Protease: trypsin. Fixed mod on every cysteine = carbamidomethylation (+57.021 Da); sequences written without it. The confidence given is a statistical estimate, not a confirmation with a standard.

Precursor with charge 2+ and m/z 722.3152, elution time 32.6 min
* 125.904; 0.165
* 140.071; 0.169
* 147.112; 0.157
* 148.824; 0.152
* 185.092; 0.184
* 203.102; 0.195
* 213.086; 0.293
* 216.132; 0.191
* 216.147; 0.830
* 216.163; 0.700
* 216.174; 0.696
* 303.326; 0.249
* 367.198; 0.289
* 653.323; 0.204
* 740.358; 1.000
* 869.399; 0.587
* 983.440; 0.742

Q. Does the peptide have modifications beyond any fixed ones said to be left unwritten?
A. No modification to report.

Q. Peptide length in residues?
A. 13 amino acid residues.

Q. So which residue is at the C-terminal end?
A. The residue is lysine (K).

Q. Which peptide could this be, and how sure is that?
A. ETTENESTNAGYK, 0.99

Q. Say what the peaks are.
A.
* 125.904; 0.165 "?"
* 140.071; 0.169 "?"
* 147.112; 0.157 "y1"
* 148.824; 0.152 "?"
* 185.092; 0.184 "?"
* 203.102; 0.195 "a2"
* 213.086; 0.293 "b2-18"
* 216.132; 0.191 "?"
* 216.147; 0.830 "?"
* 216.163; 0.700 "?"
* 216.174; 0.696 "?"
* 303.326; 0.249 "?"
* 367.198; 0.289 "y3"
* 653.323; 0.204 "y6"
* 740.358; 1.000 "y7"
* 869.399; 0.587 "y8"
* 983.440; 0.742 "y9"

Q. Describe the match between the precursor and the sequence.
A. The calculated m/z equals 722.3153; accordingly, the error equals -0.2 ppm.